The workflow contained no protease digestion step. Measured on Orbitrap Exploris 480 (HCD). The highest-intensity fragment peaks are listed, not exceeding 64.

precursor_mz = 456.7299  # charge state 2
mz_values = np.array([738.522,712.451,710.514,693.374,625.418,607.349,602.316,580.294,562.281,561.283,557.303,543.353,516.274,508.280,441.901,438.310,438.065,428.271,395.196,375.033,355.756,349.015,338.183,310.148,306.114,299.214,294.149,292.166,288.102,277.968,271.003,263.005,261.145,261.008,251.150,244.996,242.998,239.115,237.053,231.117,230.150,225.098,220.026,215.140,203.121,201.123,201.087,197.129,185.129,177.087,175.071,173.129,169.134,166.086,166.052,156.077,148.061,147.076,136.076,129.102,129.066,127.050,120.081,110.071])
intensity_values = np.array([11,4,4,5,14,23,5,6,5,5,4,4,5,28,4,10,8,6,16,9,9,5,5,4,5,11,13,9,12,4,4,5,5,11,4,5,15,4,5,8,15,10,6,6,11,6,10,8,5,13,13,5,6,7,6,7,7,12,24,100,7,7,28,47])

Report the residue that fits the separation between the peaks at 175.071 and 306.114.
A difference of 131.043 is observed; it matches methionine (M), residue mass 131.040.

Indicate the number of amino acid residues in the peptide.
Residues: 8.

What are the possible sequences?
1. SSMVLTKM(ox), secure

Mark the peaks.
y4+ (508.280), y5+ (607.349), y3+ (395.196), y2-CH4SO+ (230.150), b2+ (175.071), y2+ (294.149), b3-H2O+ (288.102), a2+ (147.076), y1+ (166.052), b3+ (306.114), y5-CH4SO+ (543.353)

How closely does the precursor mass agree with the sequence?
Compared with the calculated m/z (456.7301), the error amounts to -0.4 ppm.